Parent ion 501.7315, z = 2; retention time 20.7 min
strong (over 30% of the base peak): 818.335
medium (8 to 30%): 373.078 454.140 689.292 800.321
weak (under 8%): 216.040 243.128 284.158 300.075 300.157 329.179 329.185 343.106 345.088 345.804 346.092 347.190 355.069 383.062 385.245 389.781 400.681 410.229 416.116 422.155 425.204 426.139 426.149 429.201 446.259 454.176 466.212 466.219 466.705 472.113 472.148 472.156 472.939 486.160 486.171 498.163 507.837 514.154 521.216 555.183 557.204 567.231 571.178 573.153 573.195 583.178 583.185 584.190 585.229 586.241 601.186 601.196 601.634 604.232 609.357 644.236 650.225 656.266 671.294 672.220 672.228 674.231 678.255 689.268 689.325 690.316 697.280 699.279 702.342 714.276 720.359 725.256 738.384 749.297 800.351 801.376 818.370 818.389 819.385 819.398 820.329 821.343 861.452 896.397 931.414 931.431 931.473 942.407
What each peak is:
- y3 +EAK, 347.190
- y4 +V, 446.259
- y5 +Y[+79.9663], 689.292
- y6 +E, 818.335
- y7 +L, 931.414
- y7^2+, 466.212
- b4, 557.204
- b5 +V, 656.266
- y3-18, 329.179
- y6-18, 800.321
- int(VEA), 300.157
- int(Y[+79.9663]V), 343.106
- int(EY[+79.9663]-18), 355.069
- int(EY[+79.9663]), 373.078
- int(EY[+79.9663]V-18), 454.140
- int(EY[+79.9663]V), 472.148
- int(LEY[+79.9663]), 486.160
- int(LEY[+79.9663]V), 585.229
- int(EY[+79.9663]VE), 601.186
- Y(ph) immonium, 216.040
Sequence: ALEY[+79.9663]VEAK [0.99]
Mods: phosphorylation on Y4
Calculated mass: 1001.4471 Da
Mass error: +1.4 ppm
Matched intensity: 61%
Bond coverage: 5 of 7
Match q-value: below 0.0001
Protein: Protein RRP5 homolog (PDCD11, Q14690)
Protein positions: 1858-1865

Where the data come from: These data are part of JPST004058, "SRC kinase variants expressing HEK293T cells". Sample species: Homo sapiens. Peptides were produced with trypsin as the protease.